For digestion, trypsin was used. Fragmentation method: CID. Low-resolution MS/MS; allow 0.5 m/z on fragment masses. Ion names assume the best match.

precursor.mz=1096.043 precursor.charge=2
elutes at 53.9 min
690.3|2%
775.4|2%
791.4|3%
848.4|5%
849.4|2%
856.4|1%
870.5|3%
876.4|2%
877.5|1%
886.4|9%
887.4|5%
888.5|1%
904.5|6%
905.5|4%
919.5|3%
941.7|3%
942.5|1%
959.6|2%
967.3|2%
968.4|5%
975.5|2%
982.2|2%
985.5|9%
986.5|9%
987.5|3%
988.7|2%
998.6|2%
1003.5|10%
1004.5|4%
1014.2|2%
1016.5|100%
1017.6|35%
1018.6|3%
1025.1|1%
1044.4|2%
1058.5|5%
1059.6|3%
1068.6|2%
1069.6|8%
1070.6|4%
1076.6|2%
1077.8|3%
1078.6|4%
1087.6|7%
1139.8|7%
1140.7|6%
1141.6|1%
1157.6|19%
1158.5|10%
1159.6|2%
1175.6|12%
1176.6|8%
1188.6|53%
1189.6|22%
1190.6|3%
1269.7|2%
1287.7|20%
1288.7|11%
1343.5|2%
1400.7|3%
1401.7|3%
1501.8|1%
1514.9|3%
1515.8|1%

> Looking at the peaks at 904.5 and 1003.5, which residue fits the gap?
Gap of 99.0 observed, consistent with residue mass 99.1 for valine (V).

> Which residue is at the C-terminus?
Lysine, written K.

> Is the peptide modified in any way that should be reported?
None.

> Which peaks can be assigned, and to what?
690.3 = y6; 848.4 = y8; 849.4 = y8 iso1; 876.4 = a8; 886.4 = b8-H2O; 904.5 = b8; 905.5 = b8 iso1; 919.5 = y9; 975.5 = a9; 985.5 = b9-H2O; 986.5 = b9-NH3; 987.5 = b9-NH3 iso1; 998.6 = y10-H2O; 1003.5 = b9; 1004.5 = b9 iso1; 1016.5 = y10; 1017.6 = y10 iso1; 1069.6 = y11-H2O; 1076.6 = a10; 1157.6 = b11-H2O; 1175.6 = b11; 1176.6 = b11 iso1; 1188.6 = y12; 1189.6 = y12 iso1; 1287.7 = y13; 1288.7 = y13 iso1; 1514.9 = y15; 1515.8 = y15 iso1

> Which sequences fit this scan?
EVMTSENLVTAPAGTTLEEAK, 0.99

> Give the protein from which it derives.
Inosine-5'-monophosphate dehydrogenase (guaB, A0A1M6F4A8, Butyrivibrio fibrisolvens), residues 150 to 170.

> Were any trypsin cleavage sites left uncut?
No missed cleavages.